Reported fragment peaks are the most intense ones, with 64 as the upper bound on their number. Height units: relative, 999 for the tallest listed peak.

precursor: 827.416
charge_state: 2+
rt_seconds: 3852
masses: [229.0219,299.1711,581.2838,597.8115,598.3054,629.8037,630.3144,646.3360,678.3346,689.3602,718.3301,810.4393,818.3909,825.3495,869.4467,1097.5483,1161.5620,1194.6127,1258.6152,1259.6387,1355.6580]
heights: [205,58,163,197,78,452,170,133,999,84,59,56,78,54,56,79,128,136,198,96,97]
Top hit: LANPPPM(ox)VEGEGLASR [good, 90%]
Mods: oxidation on M7
Explained intensity: 76%
Protein match: Ankyrin-3 (ANK3, Q12955)
Protein positions: 1030-1045
Protein's organism: Homo sapiens
Neutral mass: 1652.817 Da
Ions assigned: y7 (689.3602), y8 (818.3909), y11 (1161.5620), y11²⁺ (581.2838), y12 (1258.6152), y12²⁺ (629.8037), y13 (1355.6580), y13²⁺ (678.3346), b3 (299.1711), y12-CH4SO (1194.6127), y12-CH4SO²⁺ (597.8115), y13-CH4SO²⁺ (646.3360)

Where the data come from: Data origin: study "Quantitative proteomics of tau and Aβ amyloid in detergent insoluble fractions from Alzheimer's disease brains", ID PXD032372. Sample origin: Homo sapiens. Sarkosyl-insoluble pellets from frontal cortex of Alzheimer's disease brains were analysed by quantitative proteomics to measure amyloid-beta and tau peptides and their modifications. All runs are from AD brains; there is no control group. Conditions of this sample: material: frontal cortex; clinical group: Alzheimer's disease. Digestion enzyme: trypsin. Instrument used: Orbitrap Eclipse. Fragmentation used: HCD.